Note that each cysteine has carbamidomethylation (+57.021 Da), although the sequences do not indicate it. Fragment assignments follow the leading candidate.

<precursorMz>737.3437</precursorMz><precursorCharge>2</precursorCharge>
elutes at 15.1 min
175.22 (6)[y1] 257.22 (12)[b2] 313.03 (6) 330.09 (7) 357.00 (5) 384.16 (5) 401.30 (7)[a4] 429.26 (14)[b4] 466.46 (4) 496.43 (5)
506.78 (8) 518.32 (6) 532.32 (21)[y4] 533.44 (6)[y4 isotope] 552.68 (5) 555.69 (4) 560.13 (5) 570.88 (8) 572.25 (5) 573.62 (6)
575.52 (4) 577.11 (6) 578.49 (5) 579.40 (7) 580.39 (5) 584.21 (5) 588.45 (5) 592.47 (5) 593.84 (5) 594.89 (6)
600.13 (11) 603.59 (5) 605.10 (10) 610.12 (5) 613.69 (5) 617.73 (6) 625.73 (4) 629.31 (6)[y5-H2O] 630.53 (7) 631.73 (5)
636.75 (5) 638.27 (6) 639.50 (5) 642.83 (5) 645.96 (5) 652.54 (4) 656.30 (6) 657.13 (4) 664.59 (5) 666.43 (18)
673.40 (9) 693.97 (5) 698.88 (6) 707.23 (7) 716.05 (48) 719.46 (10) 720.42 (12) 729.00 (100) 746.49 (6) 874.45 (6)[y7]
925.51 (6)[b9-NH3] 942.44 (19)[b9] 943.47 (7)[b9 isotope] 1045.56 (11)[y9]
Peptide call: (carb)-GRGDNGLNDQTQR (fair)
Measured neutral mass: 1472.673 Da

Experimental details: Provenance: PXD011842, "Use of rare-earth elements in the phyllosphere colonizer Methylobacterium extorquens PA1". The sample under study is from Methylorubrum extorquens PA1. Sample details: strain: PA1; material: bacterial cells. The peptides result from digestion with trypsin. Fragment spectra were generated by HCD and measured on Orbitrap Fusion. MS2 resolution: low (0.5 m/z tolerance).